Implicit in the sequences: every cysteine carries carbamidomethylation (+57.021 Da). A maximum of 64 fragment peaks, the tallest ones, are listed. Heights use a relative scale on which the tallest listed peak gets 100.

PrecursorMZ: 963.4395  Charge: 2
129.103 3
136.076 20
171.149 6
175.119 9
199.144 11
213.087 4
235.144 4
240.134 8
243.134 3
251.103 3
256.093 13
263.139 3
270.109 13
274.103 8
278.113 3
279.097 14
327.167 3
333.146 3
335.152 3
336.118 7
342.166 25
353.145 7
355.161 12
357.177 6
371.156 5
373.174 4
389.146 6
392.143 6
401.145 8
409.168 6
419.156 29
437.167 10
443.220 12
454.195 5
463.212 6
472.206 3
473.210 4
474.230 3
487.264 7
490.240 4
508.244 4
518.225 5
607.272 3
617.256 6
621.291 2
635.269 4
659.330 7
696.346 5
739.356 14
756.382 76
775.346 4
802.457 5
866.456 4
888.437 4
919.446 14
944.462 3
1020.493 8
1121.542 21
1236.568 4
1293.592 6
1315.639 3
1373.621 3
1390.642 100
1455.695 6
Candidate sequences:
* YDGTVPGDTTYPPVQCR, probability 0.99
PTMs: only the fixed ones; Chemical formula: C83H124N22O29S; Monoisotopic mass: 1924.8625 Da; Mass error: +1.0 ppm; Bond coverage: 14 of 16; Measured neutral mass: 1924.864 Da
Matched peaks: y1 at 175.119 | y2 at 335.152 | y3 at 463.212 | y5 at 659.330 | y6 at 756.382 | y7 at 919.446 | y8 at 1020.493 | y9 at 1121.542 | y10 at 1236.568 | y11 at 1293.592 | y12 at 1390.642 | b2 at 279.097 | b3 at 336.118 | b4 at 437.167 | y6-NH3 at 739.356 | y12-NH3 at 1373.621 | b4-H2O at 419.156 | b5-H2O at 518.225 | a2 at 251.103 | internal DGT-H2O at 256.093 | internal PGD at 270.109 | internal DGT at 274.103 | internal PGDT at 371.156 | internal DGTV at 373.174 | internal PGDTT at 472.206 | internal PGDTTY at 635.269 | imm Y at 136.076

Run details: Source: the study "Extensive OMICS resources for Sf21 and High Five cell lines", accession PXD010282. Organisms in this study: Spodoptera frugiperda and Trichoplusia ni. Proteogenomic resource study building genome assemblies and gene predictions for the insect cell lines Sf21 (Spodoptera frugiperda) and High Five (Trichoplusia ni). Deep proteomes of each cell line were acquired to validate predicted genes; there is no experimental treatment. Conditions of this sample: strain: Sf21; material: cells; extract: tryptic peptides, high pH reversed-phase prefractionated; method: MaxQuant Andromeda peak list, HCD FTMS. Protein cleavage by trypsin. Fragment m/z values are singly charged equivalents where a charge could be assigned, and as recorded otherwise.